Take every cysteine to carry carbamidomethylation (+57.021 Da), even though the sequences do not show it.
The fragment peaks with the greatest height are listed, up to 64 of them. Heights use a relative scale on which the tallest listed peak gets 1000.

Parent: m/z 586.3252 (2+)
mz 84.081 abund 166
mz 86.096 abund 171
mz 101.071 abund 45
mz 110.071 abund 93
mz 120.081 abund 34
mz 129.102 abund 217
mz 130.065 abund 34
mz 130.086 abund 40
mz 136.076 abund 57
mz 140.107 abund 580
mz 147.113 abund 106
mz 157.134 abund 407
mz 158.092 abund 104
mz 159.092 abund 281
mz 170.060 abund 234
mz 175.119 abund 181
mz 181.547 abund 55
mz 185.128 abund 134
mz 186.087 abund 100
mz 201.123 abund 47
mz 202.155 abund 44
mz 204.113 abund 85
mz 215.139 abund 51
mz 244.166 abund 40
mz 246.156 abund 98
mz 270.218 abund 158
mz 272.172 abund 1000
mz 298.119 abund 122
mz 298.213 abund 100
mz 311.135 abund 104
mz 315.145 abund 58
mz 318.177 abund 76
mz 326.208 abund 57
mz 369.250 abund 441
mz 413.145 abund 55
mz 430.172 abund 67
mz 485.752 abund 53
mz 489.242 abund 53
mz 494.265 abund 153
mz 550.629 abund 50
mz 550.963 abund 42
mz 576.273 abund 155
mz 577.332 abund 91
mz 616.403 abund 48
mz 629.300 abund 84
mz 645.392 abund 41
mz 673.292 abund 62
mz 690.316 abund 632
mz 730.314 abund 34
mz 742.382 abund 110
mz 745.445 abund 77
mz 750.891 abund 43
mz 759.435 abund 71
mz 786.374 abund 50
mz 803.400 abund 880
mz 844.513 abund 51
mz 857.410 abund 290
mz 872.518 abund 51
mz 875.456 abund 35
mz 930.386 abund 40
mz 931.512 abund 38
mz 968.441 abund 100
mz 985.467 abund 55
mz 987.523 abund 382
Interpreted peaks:
- 175.119: y1 +R
- 246.156: y2 +A
- 489.242: y4 +NE
- 576.273: y5 +S
- 690.316: y6 +N
- 803.400: y7 +L
- 987.523: y8 +K(+56.03)
- 494.265: y8^2
- 185.128: b2 +AL
- 369.250: b3 +K(+56.03)
- 158.092: y1-NH3
- 673.292: y6-NH3
- 786.374: y7-NH3
- 485.752: y8-NH3^2
- 157.134: a2
- 270.218: int LK(+56.03)-CO
- 298.213: int LK(+56.03)
- 86.096: immonium L/I
Matches:
  ALK(+56.03)LNSNEAR: strong, 90%
Formula: C49H86N16O17; Monoisotopic mass: 1170.6357 Da; Share of listed intensity explained: 45%; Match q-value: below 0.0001; Taxon: Homo sapiens; Neutral mass: 1170.636 Da; Residues whose order the peaks leave open: A1-L2, N7-E8

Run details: Species listed for the study: Escherichia coli and Homo sapiens. Experimental condition: strain: A549; material: cells; treatment: no fixation; dose: 1 mM labeling reagent; time: 30 min labeling; medium: Ham's F-12K with 10% FBS. Digestion was done with trypsin. Mass spectrometer Orbitrap Eclipse, fragmentation HCD.